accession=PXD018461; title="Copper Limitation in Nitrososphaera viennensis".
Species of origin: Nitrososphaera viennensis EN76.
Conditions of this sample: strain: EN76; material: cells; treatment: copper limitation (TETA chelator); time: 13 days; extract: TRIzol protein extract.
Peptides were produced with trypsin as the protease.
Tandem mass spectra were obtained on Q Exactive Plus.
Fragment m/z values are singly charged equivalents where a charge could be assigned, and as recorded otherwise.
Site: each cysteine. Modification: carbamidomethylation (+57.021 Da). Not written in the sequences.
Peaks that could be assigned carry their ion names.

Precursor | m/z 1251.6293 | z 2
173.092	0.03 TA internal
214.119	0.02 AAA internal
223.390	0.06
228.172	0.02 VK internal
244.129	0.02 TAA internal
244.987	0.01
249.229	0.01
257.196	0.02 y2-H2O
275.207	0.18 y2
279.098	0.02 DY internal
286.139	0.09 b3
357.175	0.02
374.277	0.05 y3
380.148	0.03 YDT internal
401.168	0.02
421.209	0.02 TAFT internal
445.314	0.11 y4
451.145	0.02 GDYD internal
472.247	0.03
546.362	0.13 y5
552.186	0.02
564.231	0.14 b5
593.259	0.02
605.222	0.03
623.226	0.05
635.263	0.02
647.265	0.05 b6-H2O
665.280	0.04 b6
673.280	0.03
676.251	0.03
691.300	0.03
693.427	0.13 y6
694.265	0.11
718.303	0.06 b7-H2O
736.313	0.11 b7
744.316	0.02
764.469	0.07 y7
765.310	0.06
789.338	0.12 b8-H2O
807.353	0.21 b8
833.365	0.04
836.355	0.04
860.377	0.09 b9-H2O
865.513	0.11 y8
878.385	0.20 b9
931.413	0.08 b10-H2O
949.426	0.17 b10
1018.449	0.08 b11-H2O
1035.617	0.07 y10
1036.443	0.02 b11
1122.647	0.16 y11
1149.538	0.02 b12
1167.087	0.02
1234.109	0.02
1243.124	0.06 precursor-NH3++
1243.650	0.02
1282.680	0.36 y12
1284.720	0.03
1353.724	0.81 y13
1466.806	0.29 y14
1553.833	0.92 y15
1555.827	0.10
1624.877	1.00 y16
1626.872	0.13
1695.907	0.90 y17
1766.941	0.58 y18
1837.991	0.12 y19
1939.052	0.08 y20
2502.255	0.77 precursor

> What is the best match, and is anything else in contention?
LGDYDTAAAASLACSGLTAFTAVKK
Probability correct: 0.99